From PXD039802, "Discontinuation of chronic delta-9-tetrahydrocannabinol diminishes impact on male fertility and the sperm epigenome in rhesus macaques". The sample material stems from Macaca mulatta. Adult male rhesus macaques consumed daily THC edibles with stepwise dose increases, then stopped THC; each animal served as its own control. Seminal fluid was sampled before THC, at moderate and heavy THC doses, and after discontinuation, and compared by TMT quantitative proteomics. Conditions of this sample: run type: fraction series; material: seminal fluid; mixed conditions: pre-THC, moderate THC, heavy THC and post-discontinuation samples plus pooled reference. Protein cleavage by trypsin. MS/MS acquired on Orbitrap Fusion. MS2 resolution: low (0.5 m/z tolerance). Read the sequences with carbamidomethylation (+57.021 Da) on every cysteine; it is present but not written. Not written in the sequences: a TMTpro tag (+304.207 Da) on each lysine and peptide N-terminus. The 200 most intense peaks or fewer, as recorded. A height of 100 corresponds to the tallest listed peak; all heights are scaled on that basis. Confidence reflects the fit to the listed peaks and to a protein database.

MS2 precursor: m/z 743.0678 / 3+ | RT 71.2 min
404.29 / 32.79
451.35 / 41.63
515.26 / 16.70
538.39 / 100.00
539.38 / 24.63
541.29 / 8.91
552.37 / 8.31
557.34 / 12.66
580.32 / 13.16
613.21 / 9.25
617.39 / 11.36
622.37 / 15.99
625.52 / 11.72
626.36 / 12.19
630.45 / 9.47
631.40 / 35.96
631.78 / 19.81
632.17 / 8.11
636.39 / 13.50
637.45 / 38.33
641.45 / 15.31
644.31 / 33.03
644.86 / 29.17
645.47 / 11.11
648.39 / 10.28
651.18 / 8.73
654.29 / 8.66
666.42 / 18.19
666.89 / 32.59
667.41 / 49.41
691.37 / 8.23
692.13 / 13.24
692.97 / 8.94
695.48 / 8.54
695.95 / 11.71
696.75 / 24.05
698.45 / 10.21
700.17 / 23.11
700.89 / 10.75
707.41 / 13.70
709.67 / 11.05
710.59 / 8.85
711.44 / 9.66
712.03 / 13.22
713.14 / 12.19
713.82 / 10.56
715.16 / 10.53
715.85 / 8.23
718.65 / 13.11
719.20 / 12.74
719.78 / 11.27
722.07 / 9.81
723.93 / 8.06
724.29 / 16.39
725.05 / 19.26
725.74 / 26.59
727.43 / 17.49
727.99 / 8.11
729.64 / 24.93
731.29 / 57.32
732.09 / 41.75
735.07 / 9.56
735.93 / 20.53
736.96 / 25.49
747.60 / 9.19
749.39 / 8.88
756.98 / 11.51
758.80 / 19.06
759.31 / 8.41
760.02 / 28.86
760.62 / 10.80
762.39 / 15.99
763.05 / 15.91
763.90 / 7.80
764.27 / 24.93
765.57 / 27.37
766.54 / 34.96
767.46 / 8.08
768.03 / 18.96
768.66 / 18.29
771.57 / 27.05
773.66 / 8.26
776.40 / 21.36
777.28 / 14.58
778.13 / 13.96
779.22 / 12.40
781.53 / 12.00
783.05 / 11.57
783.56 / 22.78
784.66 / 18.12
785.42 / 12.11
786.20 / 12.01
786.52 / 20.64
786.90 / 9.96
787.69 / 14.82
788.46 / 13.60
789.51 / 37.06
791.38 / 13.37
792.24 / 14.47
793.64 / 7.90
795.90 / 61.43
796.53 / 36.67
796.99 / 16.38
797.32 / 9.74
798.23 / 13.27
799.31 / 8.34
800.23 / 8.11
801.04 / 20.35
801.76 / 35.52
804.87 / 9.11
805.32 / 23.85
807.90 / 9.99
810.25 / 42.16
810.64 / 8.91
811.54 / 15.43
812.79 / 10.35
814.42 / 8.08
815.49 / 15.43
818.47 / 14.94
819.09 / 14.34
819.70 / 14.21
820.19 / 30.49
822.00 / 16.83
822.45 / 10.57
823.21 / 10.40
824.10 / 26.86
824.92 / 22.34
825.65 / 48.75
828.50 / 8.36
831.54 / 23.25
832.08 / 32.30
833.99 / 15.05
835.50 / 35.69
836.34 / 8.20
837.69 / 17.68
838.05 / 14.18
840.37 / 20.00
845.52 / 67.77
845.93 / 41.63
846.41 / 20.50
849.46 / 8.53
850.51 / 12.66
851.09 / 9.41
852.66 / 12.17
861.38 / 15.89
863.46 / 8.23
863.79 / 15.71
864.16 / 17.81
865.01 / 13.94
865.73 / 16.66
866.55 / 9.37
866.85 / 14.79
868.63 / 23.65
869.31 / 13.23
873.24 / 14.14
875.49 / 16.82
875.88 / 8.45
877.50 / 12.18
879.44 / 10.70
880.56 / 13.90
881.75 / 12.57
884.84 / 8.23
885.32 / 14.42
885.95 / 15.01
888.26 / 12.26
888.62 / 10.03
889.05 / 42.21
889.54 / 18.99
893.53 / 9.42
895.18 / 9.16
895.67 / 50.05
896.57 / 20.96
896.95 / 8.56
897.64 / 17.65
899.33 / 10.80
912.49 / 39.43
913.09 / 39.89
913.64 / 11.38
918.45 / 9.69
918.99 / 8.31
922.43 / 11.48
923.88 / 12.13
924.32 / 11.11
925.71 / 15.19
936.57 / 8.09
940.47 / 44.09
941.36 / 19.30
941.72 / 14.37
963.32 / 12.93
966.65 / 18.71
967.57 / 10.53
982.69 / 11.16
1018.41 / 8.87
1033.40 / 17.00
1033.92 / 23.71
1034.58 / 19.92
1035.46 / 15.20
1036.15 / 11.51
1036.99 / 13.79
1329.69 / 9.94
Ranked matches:
1. VPFYEPSHAEEVSK (very high, 99%)
Chemical formula: C90[13C]14H157N19[15N]4O30 | Calculated monoisotopic mass: 2226.1818 Da | Error: -0.1 ppm | Precursor neutral mass: 2226.182 Da | Stretches of unproven order: P2-F3, P6-S7
Fragment ions:
m/z 404.29: b1
m/z 451.35: y1
m/z 538.39: y2
m/z 539.38: y2 iso1
m/z 552.37: y7(2+)
m/z 630.45: b3-H2O
m/z 631.40: b8(2+)
m/z 637.45: y3
m/z 644.31: y9(2+)
m/z 648.39: b3
m/z 666.89: b9(2+)
m/z 731.29: b10(2+)
m/z 766.54: y4
m/z 767.46: y4 iso1
m/z 793.64: b4-H2O
m/z 795.90: b11(2+)
m/z 811.54: b4
m/z 845.52: b12(2+)
m/z 889.05: b13(2+)
m/z 895.67: y5
m/z 896.57: y5 iso1
m/z 912.49: y13(2+)
m/z 940.47: b5
m/z 941.36: b5 iso1
m/z 966.65: y6
m/z 967.57: y6 iso1